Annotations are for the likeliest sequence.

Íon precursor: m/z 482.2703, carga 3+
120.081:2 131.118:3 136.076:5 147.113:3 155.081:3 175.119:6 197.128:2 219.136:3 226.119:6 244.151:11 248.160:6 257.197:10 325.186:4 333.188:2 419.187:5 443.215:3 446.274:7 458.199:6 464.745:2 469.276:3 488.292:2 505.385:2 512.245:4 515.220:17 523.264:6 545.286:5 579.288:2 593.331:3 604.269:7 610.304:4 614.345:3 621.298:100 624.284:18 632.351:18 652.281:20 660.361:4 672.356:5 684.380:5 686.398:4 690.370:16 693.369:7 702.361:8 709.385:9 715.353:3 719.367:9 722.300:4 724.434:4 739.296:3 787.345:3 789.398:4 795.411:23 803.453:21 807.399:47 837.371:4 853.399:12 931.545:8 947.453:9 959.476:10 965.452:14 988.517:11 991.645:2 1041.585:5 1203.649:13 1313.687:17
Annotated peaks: y1 = 147.113; y2 = 248.160; y6 = 690.370; y7 = 803.453; y8 = 931.545; y11 = 1203.649; y6-H2O = 672.356; y9-H2O = 1041.585; y11-H2O++ = 593.331
Potential peptides:
* LQGSQKIEEAITK	99%
Mods: none
Chemical formula: C62H109N17O22
Theoretical neutral mass: 1443.7933 Da
Error: -2.9 ppm
Explained intensity: 14%
Bonds covered: 6 of 12
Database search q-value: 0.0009
Protein match: NADH:ubiquinone oxidoreductase 24 kD subunit (CHLRE_10g450400v5, Q6V9B3)
Location: 153-165
Precursor neutral mass: 1443.789 Da

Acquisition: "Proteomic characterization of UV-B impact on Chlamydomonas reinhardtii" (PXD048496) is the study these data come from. The material is from Chlamydomonas reinhardtii. The sample: material: cells, membrane-enriched pellet; treatment: control (UV-B blocked); time: 16 h; medium: High Salt Medium. Enzyme: trypsin. The instrument used was Q Exactive HF.